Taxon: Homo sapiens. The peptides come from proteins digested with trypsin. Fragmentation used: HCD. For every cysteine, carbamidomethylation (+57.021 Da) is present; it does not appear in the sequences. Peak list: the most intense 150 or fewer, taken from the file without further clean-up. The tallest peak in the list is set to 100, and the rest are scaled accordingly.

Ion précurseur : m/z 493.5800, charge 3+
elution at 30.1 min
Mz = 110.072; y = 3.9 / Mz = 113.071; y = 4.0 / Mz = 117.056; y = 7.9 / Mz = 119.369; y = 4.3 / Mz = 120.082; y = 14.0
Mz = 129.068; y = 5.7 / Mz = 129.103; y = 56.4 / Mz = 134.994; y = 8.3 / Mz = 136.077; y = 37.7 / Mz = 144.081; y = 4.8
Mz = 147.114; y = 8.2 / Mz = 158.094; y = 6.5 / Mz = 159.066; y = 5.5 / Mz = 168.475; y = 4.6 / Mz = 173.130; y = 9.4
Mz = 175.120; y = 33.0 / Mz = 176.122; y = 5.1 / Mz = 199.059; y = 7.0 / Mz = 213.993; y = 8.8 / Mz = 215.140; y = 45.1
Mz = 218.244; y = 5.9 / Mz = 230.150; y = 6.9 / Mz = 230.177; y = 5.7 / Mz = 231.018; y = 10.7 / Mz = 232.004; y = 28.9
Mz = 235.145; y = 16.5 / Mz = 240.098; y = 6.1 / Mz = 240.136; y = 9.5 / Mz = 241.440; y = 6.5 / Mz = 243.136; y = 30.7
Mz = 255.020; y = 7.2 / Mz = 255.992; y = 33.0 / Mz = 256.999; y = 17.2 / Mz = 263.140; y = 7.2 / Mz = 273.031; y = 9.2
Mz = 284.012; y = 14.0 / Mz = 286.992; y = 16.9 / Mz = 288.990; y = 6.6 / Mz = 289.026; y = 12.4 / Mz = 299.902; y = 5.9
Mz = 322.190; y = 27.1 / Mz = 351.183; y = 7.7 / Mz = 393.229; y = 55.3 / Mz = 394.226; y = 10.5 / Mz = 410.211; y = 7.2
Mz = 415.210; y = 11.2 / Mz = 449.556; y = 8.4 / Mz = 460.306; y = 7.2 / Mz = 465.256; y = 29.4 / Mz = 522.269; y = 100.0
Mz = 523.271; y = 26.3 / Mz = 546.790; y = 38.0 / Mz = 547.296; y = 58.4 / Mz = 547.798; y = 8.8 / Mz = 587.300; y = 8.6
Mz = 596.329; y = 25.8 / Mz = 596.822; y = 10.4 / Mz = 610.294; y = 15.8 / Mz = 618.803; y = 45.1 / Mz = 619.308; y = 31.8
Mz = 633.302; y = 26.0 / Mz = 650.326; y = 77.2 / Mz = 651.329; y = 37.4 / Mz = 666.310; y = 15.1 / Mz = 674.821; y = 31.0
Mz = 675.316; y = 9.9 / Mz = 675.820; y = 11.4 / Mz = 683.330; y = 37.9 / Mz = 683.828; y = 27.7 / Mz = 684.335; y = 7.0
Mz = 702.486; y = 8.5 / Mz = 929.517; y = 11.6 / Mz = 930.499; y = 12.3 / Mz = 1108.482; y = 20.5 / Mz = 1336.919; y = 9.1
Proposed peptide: LEKSQNEQEAFR
Certainty: highly likely
Other contenders: -
Formula: C62H99N19O23
Mass error: +1.4 ppm
Intensity explained: 49%
Bonds covered: 7 of 11
Source protein: Homer protein homolog 1 (HOMER1, Q86YM7)
Position in protein: 312-323
Observed mass: 1477.718 Da
Residues the ladder does not order: K3-E7
Assignments:
ion	m/z
y1 +R	175.120
y2 +F	322.190
y3 +A	393.229
y4 +E	522.269
y5 +Q	650.326
y10^2	618.803
y11^2 +E	683.330
b2 +LE	243.136
b7^2	415.210
y1-17	158.094
y5-17	633.302
y10-17^2	610.294
y11-17^2	674.821
a2	215.140
F immonium	120.082
y1 13C	176.122
y4 13C	523.271
y10^2 13C	619.308
y5 13C	651.329
y11^2 13C	683.828
y11^2 13C2	684.335